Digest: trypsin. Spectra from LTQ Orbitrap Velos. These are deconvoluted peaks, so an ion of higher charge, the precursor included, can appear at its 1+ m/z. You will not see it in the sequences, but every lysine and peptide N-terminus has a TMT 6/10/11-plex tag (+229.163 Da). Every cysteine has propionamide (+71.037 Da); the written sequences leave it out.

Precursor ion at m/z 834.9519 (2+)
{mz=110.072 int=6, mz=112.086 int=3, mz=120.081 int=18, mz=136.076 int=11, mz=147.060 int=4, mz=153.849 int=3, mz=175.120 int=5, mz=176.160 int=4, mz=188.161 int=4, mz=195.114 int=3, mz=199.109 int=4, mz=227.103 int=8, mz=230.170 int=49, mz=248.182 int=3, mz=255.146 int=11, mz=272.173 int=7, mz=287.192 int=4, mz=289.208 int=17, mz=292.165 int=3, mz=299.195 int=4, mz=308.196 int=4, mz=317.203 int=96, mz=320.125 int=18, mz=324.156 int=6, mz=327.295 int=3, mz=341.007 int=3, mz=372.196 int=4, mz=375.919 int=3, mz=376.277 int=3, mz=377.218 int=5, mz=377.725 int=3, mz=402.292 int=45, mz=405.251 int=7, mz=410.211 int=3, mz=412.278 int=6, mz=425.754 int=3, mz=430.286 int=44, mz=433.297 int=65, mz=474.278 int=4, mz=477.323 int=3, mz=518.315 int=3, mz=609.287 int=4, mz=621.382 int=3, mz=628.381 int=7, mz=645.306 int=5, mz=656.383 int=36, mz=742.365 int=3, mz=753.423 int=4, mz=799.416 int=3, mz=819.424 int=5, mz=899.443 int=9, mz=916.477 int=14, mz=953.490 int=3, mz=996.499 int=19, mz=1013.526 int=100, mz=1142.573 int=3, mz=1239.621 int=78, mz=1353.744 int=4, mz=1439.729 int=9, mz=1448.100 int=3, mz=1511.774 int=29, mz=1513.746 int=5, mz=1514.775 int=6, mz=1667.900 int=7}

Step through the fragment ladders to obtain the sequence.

In neutral form, the 2+ precursor at m/z 834.9519 has a mass of 1667.889 Da.

In the y series, reading runs from the C-terminus and begins at water plus a proton (19.018):
y1 175.120: +156.102 = R
y2 272.173: +97.053 = P
y4 609.287: +337.114 = a gap, perhaps C(+71.04) + Y
y6 819.424: +210.137 = a gap, perhaps L/I + P
y7 916.477: +97.053 = P
y8 1013.526: +97.049 = P
y9 1142.573: +129.047 = E
y10 1239.621: +97.048 = P
From the last y ion up to MH+: 429.28 = a gap, perhaps L/I + S, or T + V, after taking off the terminal +229.16

Beginning at a proton (1.007), read the b ions from the N-terminus:
b1 317.203: +316.196 = S with the terminal +229.16
b2 430.286: +113.083 = L/I
b4 656.383: +226.097 = a gap, perhaps E + P
b5 753.423: +97.040 = P

These singly charged ions give only part of the sequence: SLPEPP{210.137}{337.114}PR. L stands for leucine or isoleucine, which have the same mass.

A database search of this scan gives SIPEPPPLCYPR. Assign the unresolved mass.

210.137 Da is PL, whose residues add up to 210.137.
337.114 Da is C(+71.04)Y, whose residues add up to 337.110.
Whole peptide: calculated 1667.891 Da, measured 1667.889.

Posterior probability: 99%
Marked peaks: 175.120 -> y1 | 272.173 -> y2 | 609.287 -> y4 | 819.424 -> y6 | 410.211 -> y6^2 | 916.477 -> y7 | 1013.526 -> y8 | 1142.573 -> y9 | 1239.621 -> y10 | 317.203 -> b1 | 430.286 -> b2 | 656.383 -> b4 | 753.423 -> b5 | 255.146 -> y2-17 | 899.443 -> y7-17 | 996.499 -> y8-17 | 412.278 -> b2-18 | 289.208 -> a1 | 402.292 -> a2 | 195.114 -> PP internal | 199.109 -> PE-28 internal | 227.103 -> PE internal | 292.165 -> PPP internal | 308.196 -> PPL internal | 324.156 -> PEP internal | 405.251 -> PPPL internal | 645.306 -> PPLCY internal | 742.365 -> PPPLCY internal | 112.086 -> imm R-17 | 136.076 -> imm Y | 230.170 -> tag ion